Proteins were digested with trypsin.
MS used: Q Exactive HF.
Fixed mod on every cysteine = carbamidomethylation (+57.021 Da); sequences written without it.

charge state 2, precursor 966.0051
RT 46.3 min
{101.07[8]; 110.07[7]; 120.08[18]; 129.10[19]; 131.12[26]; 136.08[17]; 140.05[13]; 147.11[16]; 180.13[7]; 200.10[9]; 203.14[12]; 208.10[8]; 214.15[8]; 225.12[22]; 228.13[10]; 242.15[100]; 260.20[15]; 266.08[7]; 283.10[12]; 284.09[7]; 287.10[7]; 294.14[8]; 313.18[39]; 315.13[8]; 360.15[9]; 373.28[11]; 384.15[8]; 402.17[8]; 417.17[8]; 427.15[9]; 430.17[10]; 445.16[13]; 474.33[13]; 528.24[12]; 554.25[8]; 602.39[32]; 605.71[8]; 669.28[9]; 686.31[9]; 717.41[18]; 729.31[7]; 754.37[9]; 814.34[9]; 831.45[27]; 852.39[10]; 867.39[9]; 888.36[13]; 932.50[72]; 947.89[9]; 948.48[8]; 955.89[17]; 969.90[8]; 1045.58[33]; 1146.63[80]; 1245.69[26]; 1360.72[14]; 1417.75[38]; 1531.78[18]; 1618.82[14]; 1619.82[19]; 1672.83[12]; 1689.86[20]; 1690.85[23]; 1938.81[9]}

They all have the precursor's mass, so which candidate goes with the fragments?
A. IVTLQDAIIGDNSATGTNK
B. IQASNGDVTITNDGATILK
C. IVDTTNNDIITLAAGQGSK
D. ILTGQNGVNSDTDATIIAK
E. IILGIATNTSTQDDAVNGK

B. Matches (b and y ions) = 1 for A, 19 for B, 1 for C, 1 for D and 1 for E.

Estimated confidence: 99%
Peak assignments:
y1: 147.11
y2: 260.20
y3: 373.28
y4: 474.33
y6: 602.39
y7: 717.41
y8: 831.45
y9: 932.50
y10: 1045.58
y11: 1146.63
y12: 1245.69
y13: 1360.72
y14: 1417.75
y15: 1531.78
y16: 1618.82
y17: 1689.86
b2: 242.15
b3: 313.18
b7: 686.31
y1-H2O: 129.10
y17-NH3: 1672.83
b2-NH3: 225.12
b6-NH3: 554.25
b7-NH3: 669.28
a2: 214.15
QA internal: 200.10
NGD internal: 287.10
imm(Q): 101.07
y16 13C: 1619.82
y17 13C: 1690.85